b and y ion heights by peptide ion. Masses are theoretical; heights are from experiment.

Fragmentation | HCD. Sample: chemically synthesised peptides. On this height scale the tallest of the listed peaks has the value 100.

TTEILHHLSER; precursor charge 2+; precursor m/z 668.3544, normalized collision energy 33
1. 778.40  100.0 y6
2. 641.34  75.8 y5
3. 891.48  60.8 y7
4. 332.15  39.3 b3
5. 389.70  30.1 y6++
6. 504.28  28.8 y4
7. 1133.61  24.4 y9
8. 445.23  23.4 b4
9. 1004.56  21.7 y8
10. 391.19  19.8 y3
11. 175.12  19.1 y1
12. 502.79  14.9 y8++
13. 567.31  13.7 y9++
14. 203.10  13.6 b2
15. 446.24  12.9 y7++
16. 558.31  12.7 b5
17. 617.83  12.4 y10++
18. 695.37  12.1 b6
19. 832.43  5.8 b7
20. 945.52  5.3 b8
21. 321.17  5.1 y5++
22. 1161.59  2.8 b10
23. 304.16  2.6 y2
24. 1234.65  1.3 y10
25. 581.30  1.2 b10++

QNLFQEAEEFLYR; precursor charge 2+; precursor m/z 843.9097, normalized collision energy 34
1. 1331.63  100.0 y10
2. 1184.56  91.7 y9
3. 1056.50  89.3 y8
4. 927.46  87.6 y7
5. 243.11  79.6 b2
6. 338.18  54.7 y2
7. 356.19  52.5 b3
8. 175.12  38.9 y1
9. 856.42  36.9 y6
10. 727.38  36.8 y5
11. 598.33  36.7 y4
12. 1444.71  35.7 y11
13. 451.27  17.1 y3
14. 503.26  6.7 b4
15. 1558.75  4.1 y12
16. 631.32  1.4 b5
17. 760.36  0.9 b6
18. 666.32  0.6 y10++

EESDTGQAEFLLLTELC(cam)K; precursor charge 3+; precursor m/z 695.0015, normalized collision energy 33
1. 763.40  100.0 y6
2. 650.32  89.8 y5
3. 876.49  80.9 y7
4. 147.11  80.2 y1
5. 307.14  75.6 y2
6. 549.27  57.6 y4
7. 947.36  50.9 b9
8. 420.23  39.3 y3
9. 818.32  32.6 b8
10. 1094.43  31.0 b10
11. 989.57  27.5 y8
12. 259.09  20.1 b2

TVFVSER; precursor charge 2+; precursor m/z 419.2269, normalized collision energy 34
1. 490.26  100.0 y4
2. 175.12  59.2 y1
3. 736.40  34.8 y6
4. 368.70  2.2 y6++
5. 447.26  1.5 b4
6. 201.12  1.1 b2
7. 348.19  0.9 b3
8. 245.63  0.7 y4++
9. 304.16  0.6 y2

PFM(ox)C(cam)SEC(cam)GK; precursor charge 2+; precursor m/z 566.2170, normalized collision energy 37
1. 364.16  100.0 y3
2. 740.27  93.8 y6
3. 245.13  66.7 b2
4. 580.24  51.9 y5
5. 887.31  42.0 y7
6. 204.13  39.5 y2
7. 392.16  27.1 b3
8. 1034.37  27.1 y8
9. 493.21  24.7 y4
10. 147.11  16.1 y1
11. 444.16  7.4 y7++
12. 517.69  6.2 y8++
13. 552.19  4.9 b4
14. 370.64  3.7 y6++
15. 768.27  3.7 b6
16. 639.23  2.5 b5

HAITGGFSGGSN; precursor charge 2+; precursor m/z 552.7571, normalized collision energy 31
1. 133.06  100.0 y1
2. 684.35  54.0 b7
3. 220.09  42.0 y2
4. 885.42  38.0 b10
5. 972.45  37.0 b11
6. 209.10  35.0 b2
7. 537.28  30.0 b6
8. 771.38  28.0 b8
9. 322.19  25.0 b3
10. 421.17  14.0 y5
11. 828.40  14.0 b9
12. 277.11  10.0 y3
13. 423.24  10.0 b4
14. 334.14  8.0 y4
15. 480.26  8.0 b5
16. 443.21  6.0 b10++
17. 342.68  5.0 b7++
18. 386.19  4.0 b8++
19. 414.70  3.0 b9++

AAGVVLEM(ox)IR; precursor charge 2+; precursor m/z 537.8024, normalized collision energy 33
1. 776.43  100.0 y6
2. 677.37  70.6 y5
3. 200.10  53.0 b3
4. 564.28  39.3 y4
5. 175.12  36.2 y1
6. 299.17  32.9 b4
7. 932.52  26.5 y8
8. 143.08  21.3 b2
9. 288.20  11.5 y2
10. 435.24  9.1 y3
11. 875.50  6.1 y7
12. 398.24  5.5 b5
13. 388.72  3.8 y6++
14. 511.32  2.0 b6

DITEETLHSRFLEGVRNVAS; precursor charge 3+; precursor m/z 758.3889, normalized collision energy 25
1. 1023.02  100.0 y18++
2. 972.50  43.8 y17++
3. 736.39  37.5 y13++
4. 907.98  37.5 y16++
5. 843.46  31.2 y15++
6. 229.12  25.0 b2
7. 667.86  25.0 y12++
8. 792.93  18.8 y14++
9. 330.17  12.5 b3
10. 721.87  12.5 b12++
11. 591.79  6.2 b10++
12. 665.33  6.2 b11++
13. 702.39  6.2 y7
14. 786.39  6.2 b13++
15. 831.43  6.2 y8